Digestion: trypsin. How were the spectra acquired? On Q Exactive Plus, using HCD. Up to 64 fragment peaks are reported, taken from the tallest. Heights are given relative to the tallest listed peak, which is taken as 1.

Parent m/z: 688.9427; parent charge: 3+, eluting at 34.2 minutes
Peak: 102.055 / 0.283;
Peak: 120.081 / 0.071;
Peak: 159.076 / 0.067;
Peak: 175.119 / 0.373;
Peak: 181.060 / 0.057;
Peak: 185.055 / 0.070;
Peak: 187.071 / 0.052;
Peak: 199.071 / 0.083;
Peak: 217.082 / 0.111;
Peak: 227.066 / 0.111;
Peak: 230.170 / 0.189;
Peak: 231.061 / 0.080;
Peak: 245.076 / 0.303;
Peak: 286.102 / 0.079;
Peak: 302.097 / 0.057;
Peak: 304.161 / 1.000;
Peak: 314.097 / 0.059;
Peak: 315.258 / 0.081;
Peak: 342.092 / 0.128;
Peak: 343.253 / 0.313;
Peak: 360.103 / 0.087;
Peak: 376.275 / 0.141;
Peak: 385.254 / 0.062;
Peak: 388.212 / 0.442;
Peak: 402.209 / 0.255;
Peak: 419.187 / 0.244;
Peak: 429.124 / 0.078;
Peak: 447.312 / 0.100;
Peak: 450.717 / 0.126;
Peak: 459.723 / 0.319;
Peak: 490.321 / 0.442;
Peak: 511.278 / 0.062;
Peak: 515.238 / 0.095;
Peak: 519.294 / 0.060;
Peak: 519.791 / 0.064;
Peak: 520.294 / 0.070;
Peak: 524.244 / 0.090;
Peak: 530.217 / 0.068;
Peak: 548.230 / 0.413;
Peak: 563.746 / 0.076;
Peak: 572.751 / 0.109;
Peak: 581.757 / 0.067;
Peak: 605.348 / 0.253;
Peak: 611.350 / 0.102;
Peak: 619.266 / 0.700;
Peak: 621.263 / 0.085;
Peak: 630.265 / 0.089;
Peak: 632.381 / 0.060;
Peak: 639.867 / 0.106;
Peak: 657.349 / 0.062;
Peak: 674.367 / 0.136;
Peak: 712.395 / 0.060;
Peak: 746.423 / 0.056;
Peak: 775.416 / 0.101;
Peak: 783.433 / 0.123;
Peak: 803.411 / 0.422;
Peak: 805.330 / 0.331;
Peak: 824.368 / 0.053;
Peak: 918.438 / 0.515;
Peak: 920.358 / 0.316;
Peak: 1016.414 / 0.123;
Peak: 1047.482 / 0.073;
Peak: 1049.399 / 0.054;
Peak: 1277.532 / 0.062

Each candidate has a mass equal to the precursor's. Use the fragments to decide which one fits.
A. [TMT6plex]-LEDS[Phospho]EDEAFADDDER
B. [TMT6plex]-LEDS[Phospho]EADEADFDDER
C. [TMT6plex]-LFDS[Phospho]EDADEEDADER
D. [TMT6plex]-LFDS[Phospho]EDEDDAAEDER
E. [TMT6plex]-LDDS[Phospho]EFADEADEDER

Answer: D
Looking at matched b and y ions, we get 4 for A, 4 for B, 8 for C, 12 for D and 7 for E.

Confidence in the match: near certain, 99%
Matched peaks:
304.161  y2+
619.266  y5+
918.438  b6-H3PO4+
490.321  b2+
803.411  b5-H3PO4+
548.230  y4+
175.119  y1+
805.330  y7+
920.358  y8+
343.253  b1+
245.076  int. ED
102.055  immonium E
605.348  b3+
419.187  y3+
230.170  intact tag
674.367  b4-H3PO4+
342.092  int. DED-H2O
1016.414  b6+
227.066  int. ED-H2O
217.082  int. ED-CO
360.103  int. DED
315.258  a1+
231.061  int. DD
1047.482  b7-H3PO4+
120.081  immonium F
530.217  y4-H2O+
159.076  int. DA-CO
1277.532  b9-H3PO4+
302.097  int. DDA
1049.399  y9+
187.071  int. DA